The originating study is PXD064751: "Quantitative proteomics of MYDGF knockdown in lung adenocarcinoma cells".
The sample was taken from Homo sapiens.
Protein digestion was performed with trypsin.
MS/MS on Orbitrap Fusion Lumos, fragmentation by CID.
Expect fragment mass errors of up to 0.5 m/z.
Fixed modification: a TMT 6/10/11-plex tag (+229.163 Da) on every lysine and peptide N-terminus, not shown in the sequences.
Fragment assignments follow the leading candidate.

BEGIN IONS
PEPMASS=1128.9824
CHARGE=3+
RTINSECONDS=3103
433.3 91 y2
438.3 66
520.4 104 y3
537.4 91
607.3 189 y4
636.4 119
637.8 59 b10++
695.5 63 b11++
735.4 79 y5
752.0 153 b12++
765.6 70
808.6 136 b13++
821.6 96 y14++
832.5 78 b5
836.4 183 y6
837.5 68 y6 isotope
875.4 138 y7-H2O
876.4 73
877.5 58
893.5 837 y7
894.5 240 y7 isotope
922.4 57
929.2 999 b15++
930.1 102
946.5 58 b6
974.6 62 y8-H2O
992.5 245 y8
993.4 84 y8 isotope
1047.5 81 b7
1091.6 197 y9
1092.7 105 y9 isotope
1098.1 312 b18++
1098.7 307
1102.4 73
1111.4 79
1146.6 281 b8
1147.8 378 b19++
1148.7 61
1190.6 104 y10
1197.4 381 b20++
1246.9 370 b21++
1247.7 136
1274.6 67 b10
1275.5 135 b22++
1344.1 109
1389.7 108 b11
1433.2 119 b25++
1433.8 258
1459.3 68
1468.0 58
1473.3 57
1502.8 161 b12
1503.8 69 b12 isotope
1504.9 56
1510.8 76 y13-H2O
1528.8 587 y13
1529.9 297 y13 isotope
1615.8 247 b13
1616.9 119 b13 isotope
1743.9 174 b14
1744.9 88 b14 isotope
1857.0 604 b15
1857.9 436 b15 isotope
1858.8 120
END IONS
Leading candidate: LQDVFNTVGADIIQLPQIVVVGTQSSGK (very high)
Chemical formula: C146[13C]8H256N36[15N]2O46; Monoisotopic mass: 3383.9070 Da; Error: +5.4 ppm; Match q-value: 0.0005; Stretches of unproven order: L1-F5, G9-A10, P16-I18, G27-K28